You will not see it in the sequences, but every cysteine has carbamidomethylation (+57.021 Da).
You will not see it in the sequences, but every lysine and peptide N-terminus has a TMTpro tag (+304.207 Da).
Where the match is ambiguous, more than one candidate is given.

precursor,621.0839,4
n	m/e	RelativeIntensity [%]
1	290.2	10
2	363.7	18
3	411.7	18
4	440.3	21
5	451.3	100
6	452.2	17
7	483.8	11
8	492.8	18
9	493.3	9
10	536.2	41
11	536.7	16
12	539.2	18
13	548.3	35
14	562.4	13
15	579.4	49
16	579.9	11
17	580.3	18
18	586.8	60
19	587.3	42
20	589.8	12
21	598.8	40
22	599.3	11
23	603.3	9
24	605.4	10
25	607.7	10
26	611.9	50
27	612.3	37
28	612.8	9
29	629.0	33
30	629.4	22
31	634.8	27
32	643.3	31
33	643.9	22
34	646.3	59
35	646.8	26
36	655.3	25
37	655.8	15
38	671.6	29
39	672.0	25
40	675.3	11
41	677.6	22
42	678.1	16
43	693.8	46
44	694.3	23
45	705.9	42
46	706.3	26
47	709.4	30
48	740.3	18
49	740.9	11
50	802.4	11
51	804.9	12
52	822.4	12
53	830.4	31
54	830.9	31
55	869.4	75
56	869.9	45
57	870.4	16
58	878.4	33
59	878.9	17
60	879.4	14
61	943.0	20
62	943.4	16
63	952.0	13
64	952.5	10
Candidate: FQELGSETLTSEEFQK
Confidence in the match: 99%
Calculated mass: 2480.2932 Da
Error: +5.4 ppm
Intensity explained: 42%
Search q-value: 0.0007
Observed mass: 2480.306 Da
Order taken from the database: F1-E3, G5-E7, S11-E13
Peak labels: 451.3 is y(1), 536.2 is y(6)++, 562.4 is b(2)-H2O or y(2)-NH3, 579.4 is y(2), 586.8 is y(7)++, 598.8 is b(8)++, 643.3 is y(8)++, 646.3 is b(9)-H2O++, 655.3 is b(9)++, 693.8 is y(9)++, 705.9 is b(10)++, 709.4 is b(3), 822.4 is b(4), 830.4 is y(12)++, 869.4 is b(13)-H2O++, 878.4 is b(13)++

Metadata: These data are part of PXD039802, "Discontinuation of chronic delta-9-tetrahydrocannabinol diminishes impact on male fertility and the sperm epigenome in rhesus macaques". Organism of origin: Macaca mulatta. Experimental condition: run type: fraction series; material: seminal fluid; mixed conditions: pre-THC, moderate THC, heavy THC and post-discontinuation samples plus pooled reference. Enzyme: trypsin. Recorded on Orbitrap Fusion. Expect fragment mass errors of up to 0.5 m/z.